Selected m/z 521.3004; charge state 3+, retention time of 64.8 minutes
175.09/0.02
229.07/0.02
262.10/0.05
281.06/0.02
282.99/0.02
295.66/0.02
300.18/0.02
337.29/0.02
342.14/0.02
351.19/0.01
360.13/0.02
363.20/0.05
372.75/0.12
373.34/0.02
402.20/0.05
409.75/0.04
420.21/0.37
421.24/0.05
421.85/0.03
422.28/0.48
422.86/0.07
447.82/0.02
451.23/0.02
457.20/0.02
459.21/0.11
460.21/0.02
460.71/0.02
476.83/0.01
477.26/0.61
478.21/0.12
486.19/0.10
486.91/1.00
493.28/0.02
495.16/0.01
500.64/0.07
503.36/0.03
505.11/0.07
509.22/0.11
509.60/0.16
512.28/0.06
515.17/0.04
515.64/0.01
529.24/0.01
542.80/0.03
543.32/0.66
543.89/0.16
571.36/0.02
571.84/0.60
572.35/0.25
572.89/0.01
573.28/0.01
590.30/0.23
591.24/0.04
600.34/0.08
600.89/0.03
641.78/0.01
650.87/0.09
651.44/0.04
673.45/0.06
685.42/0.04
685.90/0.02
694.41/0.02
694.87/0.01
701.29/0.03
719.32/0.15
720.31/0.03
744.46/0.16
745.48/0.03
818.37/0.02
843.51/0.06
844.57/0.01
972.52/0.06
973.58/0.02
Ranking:
1) (+304.21)-LSPAAVEIGGTSR	confident, 99%
Modified residues: a TMTpro tag on the N-terminus
Molecular formula: C61[13C]7H117N17[15N]2O22
Theoretical neutral mass: 1560.8796 Da
Explained intensity: 76%
Bonds covered: 8 of 12
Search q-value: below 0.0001
Precursor neutral mass: 1560.879 Da
Residues whose order the peaks leave open: L1-A4, S12-R13
Fragment annotation: 262.10: y2, 360.13: y7(2+), 363.20: y3, 372.75: b5(2+), 402.20: y4-H2O, 409.75: y8(2+), 420.21: y4, 421.24: y4 iso1, 422.28: b6(2+), 459.21: y5-H2O, 460.21: y5-H2O iso1, 477.26: y5, 478.21: y5 iso1, 486.91: b7(2+), 543.32: b8(2+), 571.84: b9(2+), 590.30: y6, 591.24: y6 iso1, 600.34: b10(2+), 650.87: b11(2+), 673.45: b4, 685.42: b12-H2O(2+), 719.32: y7, 720.31: y7 iso1, 744.46: b5, 745.48: b5 iso1, 818.37: y8, 843.51: b6, 844.57: b6 iso1, 972.52: b7, 973.58: b7 iso1

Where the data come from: Origin (species): Streptomyces formicae. Conditions of this sample: material: whole-cell biomass; medium: SFM agar; time: 5 days growth. The enzyme used for digestion was trypsin. MS/MS on Orbitrap Eclipse, fragmentation by CID. MS2 resolution: low (0.5 m/z tolerance).